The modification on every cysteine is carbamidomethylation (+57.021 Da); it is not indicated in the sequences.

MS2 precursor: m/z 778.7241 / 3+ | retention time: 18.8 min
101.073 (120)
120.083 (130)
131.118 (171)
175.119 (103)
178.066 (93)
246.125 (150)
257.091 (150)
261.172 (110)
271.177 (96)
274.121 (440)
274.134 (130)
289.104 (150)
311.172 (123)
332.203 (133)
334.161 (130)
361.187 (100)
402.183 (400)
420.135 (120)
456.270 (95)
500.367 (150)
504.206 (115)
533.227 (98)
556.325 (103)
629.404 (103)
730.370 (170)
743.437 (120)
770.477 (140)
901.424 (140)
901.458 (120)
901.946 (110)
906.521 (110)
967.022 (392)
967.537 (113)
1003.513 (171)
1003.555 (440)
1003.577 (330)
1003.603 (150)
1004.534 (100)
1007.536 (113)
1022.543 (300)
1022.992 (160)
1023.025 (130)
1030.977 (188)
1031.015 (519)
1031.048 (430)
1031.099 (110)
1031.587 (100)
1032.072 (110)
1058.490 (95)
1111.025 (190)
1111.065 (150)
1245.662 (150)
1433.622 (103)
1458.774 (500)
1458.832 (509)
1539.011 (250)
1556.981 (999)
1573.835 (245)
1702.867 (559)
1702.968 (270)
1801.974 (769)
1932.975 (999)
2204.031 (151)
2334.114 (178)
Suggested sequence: LCQMVEDGRLEPYNEIVLR
Chance of being right: 99%
Alternatives: -
Modifications: only the fixed ones | Elemental formula: C100H164N28O32S2 | Monoisotopic mass: 2333.1508 Da | Intensity explained: 44% | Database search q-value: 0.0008 | Protein: LdlrCTL (LdlrCTL, A0A385L3L9) | Protein positions: 101-119 | Organism: Penaeus vannamei | Residues whose order the peaks leave open: G8-R9, L10-E11, E15-L18
Annotation:
m/z 1932.975: y16
m/z 1801.974: y15
m/z 1702.867: y14
m/z 1031.015: y17^2
m/z 1458.832: y12
m/z 274.121: b2
m/z 1003.555: y8
m/z 402.183: b3
m/z 1573.835: y13
m/z 1111.025: y18^2
m/z 2204.031: y18-17
m/z 246.125: a2
m/z 1245.662: y10
m/z 743.437: y6
m/z 420.135: int(CQM)
m/z 504.206: int(EPYN)
m/z 906.521: y7
m/z 175.119: y1
m/z 629.404: y5
m/z 533.227: b4
m/z 271.177: y2-17

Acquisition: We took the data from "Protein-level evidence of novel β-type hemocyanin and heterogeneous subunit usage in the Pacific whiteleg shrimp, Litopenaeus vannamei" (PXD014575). The analysed material came from Penaeus vannamei. The study asks whether hemocyanin isoforms predicted from the genome of the Pacific whiteleg shrimp, including a β-type subunit, are present as proteins, and how they are arranged in hexamer and dodecamer oligomers. Hemocyanin oligomer fractions from shrimp hemolymph were separated by size-exclusion HPLC, and each fraction was analysed by LC-MS/MS to identify its subunit isoforms. Recorded for this sample: material: hemolymph. enzyme=trypsin. Instrument | TripleTOF 5600.